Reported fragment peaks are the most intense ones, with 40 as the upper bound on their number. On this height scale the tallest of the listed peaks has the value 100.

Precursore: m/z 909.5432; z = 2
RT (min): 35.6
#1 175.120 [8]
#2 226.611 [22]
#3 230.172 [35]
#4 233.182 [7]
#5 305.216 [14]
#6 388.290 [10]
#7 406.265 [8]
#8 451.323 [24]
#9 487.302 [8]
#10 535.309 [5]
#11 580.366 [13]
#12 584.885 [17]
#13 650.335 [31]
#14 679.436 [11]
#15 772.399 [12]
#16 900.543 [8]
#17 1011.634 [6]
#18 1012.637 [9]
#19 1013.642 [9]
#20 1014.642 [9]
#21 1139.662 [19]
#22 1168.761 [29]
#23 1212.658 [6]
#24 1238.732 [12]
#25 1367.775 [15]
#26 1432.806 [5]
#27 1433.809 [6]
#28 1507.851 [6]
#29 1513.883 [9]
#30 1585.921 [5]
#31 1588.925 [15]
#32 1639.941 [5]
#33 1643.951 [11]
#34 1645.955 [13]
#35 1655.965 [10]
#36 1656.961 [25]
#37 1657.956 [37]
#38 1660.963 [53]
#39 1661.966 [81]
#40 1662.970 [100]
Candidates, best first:
- [TMTpro]-TEDGK[TMTpro]VEK[TMTpro], 90%
Mods: a TMTpro tag on the N-terminus, a TMTpro tag on K5 and a TMTpro tag on K8
Precursor error: +0.1 ppm
Intensity explained: 28%
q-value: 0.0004
Organism: Mus musculus
Residues whose order the peaks leave open: G4-K5
Peak assignments:
- cleaved tag, 305.216
- b_1, 406.265
- y_1, 451.323
- b_2, 535.309
- y_2, 580.366
- y_5²⁺, 584.885
- b_3, 650.335
- y_3, 679.436
- prec-H2O²⁺, 900.543
- b_5, 1139.662
- y_5, 1168.761
- b_6, 1238.732
- b_7, 1367.775

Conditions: In terms of species, the sample is from Mus musculus. Neocortex tissue fractions run on short gels, in-gel trypsin digestion, TMT 18-plex labelling, pooling, basic pH reverse phase fractionation, nano C18 LC-MS/MS (90 min gradient) in data-dependent HCD mode on an Orbitrap. The sample: run type: fraction series; material: neocortex; fraction: basic pH fraction 64. The digestion used trypsin. Fragmentation: HCD; instrument: Orbitrap Exploris 480.